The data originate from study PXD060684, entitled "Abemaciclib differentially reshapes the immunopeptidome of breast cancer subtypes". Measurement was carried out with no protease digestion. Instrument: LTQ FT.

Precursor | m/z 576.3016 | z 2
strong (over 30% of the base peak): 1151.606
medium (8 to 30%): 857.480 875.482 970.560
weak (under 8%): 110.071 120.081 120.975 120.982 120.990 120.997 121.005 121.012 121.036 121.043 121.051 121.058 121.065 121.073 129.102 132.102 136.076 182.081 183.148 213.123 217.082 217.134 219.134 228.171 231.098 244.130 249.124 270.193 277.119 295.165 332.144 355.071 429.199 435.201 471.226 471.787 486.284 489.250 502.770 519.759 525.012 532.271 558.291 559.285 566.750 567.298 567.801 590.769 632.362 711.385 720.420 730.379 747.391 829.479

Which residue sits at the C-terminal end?
L/I, that is, leucine or isoleucine.

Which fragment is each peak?
132.102: y1
219.134: y2
632.362: y6
875.482: y8
502.770: y9++
277.119: b2
857.480: y8-H2O
730.379: b6-NH3
249.124: a2
567.298: parent-H2O++
120.081: imm(F)

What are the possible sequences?
FEKDVKGESL
Conf.: 99%

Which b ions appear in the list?
b2.